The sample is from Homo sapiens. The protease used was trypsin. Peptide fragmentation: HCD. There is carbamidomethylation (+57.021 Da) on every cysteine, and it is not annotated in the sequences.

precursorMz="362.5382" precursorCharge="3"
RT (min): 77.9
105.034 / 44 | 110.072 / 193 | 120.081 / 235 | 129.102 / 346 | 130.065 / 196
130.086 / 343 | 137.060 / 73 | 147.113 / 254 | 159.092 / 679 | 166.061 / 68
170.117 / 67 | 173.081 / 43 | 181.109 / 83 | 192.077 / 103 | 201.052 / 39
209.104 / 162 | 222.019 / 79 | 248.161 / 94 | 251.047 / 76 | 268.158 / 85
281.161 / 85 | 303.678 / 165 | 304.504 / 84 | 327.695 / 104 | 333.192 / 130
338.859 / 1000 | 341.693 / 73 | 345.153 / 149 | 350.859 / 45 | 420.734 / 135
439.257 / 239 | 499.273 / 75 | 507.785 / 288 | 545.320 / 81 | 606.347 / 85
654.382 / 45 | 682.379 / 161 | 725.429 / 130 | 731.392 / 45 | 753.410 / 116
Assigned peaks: 147.11 y1, 333.19 y2, 439.26 y6++, 507.79 y7++, 338.86 y7+++, 209.10 b2, 606.35 b5, 303.68 b5++, 753.41 b6, 129.10 y1-H2O, 130.09 y1-NH3, 499.27 y7-NH3++, 181.11 a2, 545.32 int(RLQF), 110.07 immonium H, 120.08 immonium F, 159.09 immonium W
First choice: AHRLQFWK
Reliability: 0.99
Elemental formula: C52H76N16O10
Calculated monoisotopic mass: 1084.5930 Da
Error: -0.2 ppm
Explained intensity: 69%
Backbone bonds with an ion: 5 of 7
From protein: Cocaine esterase (CES2, O00748)
Location: 532-539
Species: Homo sapiens